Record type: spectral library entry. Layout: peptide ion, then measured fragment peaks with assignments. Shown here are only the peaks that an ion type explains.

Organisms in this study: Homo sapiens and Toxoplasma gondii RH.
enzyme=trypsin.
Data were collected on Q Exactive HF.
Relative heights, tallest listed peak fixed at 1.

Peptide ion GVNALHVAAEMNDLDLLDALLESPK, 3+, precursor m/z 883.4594
- mz[110.072]=0.03 "Imm-H"
- mz[129.103]=0.05 "a2"
- mz[147.114]=0.05 "y1"
- mz[199.181]=0.04 "internal LL-CO"
- mz[201.124]=0.07 "internal DL-CO"
- mz[227.176]=0.04 "internal LL"
- mz[229.119]=0.05 "internal DL"
- mz[230.078]=0.05 "internal ND"
- mz[242.150]=0.04 "internal VAA"
- mz[244.167]=0.08 "y2"
- mz[314.170]=0.05 "y3-NH3"
- mz[331.199]=0.19 "y3"
- mz[413.239]=0.11 "internal LLDA"
- mz[458.187]=0.10 "internal NDLD"
- mz[573.324]=0.14 "y5"
- mz[592.330]=0.14 "b6"
- mz[691.387]=0.27 "b7"
- mz[762.428]=0.26 "b8"
- mz[833.464]=0.44 "b9"
- mz[872.477]=0.74 "y8"
- mz[962.505]=0.91 "b10"
- mz[985.551]=1.00 "y9"
- mz[1098.633]=0.63 "y10"
- mz[1213.659]=0.84 "y11"
Estimated probability: 99%